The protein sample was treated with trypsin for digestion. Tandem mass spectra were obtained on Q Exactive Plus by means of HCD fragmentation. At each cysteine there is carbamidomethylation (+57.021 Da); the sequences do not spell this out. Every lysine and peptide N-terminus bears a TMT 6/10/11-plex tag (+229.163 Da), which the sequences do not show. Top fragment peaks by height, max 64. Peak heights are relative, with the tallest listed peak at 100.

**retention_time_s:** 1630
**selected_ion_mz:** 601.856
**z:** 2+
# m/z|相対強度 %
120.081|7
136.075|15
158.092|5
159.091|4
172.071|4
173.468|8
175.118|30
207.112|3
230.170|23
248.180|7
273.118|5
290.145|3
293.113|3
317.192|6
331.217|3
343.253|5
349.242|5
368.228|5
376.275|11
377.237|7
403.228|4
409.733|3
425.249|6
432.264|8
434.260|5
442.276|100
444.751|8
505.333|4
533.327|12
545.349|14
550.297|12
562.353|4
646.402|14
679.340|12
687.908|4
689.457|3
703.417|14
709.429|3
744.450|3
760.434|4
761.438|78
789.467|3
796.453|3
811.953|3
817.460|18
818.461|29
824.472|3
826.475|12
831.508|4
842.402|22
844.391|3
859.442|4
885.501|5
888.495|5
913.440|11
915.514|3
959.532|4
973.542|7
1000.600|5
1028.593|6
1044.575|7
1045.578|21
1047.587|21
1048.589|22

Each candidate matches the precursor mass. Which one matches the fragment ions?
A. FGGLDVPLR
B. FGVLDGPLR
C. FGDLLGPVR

The answer is B, FGVLDGPLR. In terms of matched b and y ions, the counts are 7 for A, 10 for B and 5 for C.

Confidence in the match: confident, 99%
Labelled peaks:
175.118: y1
442.276: y4
826.475: y8
377.237: b1
434.260: b2
533.327: b3
761.438: b5
818.461: b6
915.514: b7
1028.593: b8
158.092: y1-NH3
368.228: y3-NH3
425.249: y4-NH3
349.242: a1
505.333: a3
1000.600: a8
120.081: imm(F)
230.170: whole tag